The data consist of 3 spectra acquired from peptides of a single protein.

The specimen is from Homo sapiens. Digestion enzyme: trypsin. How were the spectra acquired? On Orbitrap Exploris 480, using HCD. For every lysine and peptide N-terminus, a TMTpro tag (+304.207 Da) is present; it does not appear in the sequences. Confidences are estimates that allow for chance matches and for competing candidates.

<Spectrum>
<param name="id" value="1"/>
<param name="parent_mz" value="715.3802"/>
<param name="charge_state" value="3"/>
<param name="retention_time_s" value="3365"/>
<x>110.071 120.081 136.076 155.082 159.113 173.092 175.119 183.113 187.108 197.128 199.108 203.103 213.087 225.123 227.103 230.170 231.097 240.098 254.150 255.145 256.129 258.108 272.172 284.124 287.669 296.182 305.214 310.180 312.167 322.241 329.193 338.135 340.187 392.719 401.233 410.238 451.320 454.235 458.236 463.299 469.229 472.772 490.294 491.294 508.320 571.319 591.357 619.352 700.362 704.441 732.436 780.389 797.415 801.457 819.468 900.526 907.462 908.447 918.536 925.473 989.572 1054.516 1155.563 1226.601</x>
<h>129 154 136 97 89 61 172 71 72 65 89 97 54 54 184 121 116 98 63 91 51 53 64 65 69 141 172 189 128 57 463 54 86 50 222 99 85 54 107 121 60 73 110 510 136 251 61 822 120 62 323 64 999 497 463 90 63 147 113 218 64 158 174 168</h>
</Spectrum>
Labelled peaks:
int. GP	155.082
int. SV-CO	159.113
int. AT	173.092
y1	175.119
int. SV	187.108
int. PE-CO	199.108
int. TE-CO	203.103
int. TE-H2O	213.087
int. PE	227.103
int. TE	231.097
int. EQ-H2O	240.098
y2-NH3	255.145
int. EQ	258.108
y2	272.172
int. EGP	284.124
intact tag	305.214
y3-NH3	312.167
y3	329.193
int. PEL	340.187
y8-H2O++	454.235
y4	458.236
a1	463.299
int. PELE	469.229
b1	491.294
y5	571.319
a2	591.357
b2	619.352
y6	700.362
a3	704.441
b3	732.436
y7-NH3	780.389
y7	797.415
b4-H2O	801.457
b4	819.468
b5-H2O	900.526
y8-H2O	907.462
y8-NH3	908.447
b5	918.536
y8	925.473
b6	989.572
y9	1054.516
y10	1155.563
y11	1226.601
Sequences that fit:
1) WQLSVATEQPELEGPR, 0.99

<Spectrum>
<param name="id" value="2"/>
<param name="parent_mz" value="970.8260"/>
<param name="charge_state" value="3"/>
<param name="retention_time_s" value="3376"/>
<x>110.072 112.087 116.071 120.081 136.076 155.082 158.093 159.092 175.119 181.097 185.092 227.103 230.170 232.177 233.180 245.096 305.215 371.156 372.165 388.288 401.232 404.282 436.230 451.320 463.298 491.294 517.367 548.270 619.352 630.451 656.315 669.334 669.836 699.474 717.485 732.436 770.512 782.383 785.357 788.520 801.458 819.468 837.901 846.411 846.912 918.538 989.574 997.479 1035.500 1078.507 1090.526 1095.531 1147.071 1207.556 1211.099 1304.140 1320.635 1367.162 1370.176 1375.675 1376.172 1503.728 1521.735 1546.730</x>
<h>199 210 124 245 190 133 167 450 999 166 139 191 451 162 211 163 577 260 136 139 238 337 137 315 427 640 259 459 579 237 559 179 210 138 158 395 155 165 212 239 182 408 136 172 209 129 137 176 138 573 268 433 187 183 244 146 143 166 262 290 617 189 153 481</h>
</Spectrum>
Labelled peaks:
R-NH3 immonium	112.087
F immonium	120.081
Y immonium	136.076
int. GP	155.082
y1-NH3	158.093
W immonium	159.092
y1	175.119
int. PE	227.103
intact tag	305.215
y4	436.230
a1	463.298
b1	491.294
y10++	548.270
b2	619.352
y6	656.315
y12++	669.334
y12++ isotope	669.836
b3	732.436
y14++	782.383
y7	785.357
b4-H2O	801.458
b4	819.468
y15-NH3++	837.901
y15++	846.411
y15++ isotope	846.912
b5	918.538
b6	989.574
y10-NH3	1078.507
y10	1095.531
y11-NH3	1207.556
y12-NH3	1320.635
y14-NH3	1546.730
Sequences that fit:
1) WQLSVATEQPELEGPREGYGGFR, 0.99

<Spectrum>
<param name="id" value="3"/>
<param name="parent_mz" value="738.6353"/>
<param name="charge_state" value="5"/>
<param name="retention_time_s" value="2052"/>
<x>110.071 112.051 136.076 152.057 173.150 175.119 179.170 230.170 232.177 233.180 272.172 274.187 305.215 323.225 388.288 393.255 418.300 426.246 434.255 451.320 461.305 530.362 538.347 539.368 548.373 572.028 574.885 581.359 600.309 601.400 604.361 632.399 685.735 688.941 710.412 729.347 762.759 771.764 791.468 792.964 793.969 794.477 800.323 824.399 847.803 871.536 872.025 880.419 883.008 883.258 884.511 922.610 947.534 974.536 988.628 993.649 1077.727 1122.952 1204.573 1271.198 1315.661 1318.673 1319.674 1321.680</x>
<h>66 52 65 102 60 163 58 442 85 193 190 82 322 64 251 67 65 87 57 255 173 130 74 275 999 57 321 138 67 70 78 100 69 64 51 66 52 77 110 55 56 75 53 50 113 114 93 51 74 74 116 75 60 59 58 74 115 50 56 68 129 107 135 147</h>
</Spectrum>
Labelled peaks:
intact tag	305.215
y1	451.320
y2-H2O	530.362
b6+++	538.347
y4++	539.368
y2	548.373
y5++	574.885
b7+++	581.359
int. APK	601.400
y6++	632.399
b10+++	685.735
y7++	688.941
b12+++	771.764
b14+++	847.803
b7++	871.536
y4	1077.727
b14++	1271.198
Sequences that fit:
1) KVTKNEEPSEEEIDAPKPK, 0.99

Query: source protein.
Nucleolar RNA helicase 2 (DDX21, Q9NR30).

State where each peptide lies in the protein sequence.
KVTKNEEPSEEEIDAPKPK (113-131), WQLSVATEQPELEGPR (703-718), WQLSVATEQPELEGPREGYGGFR (703-725).

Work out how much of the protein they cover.
5% coverage, from 42 of 783 residues.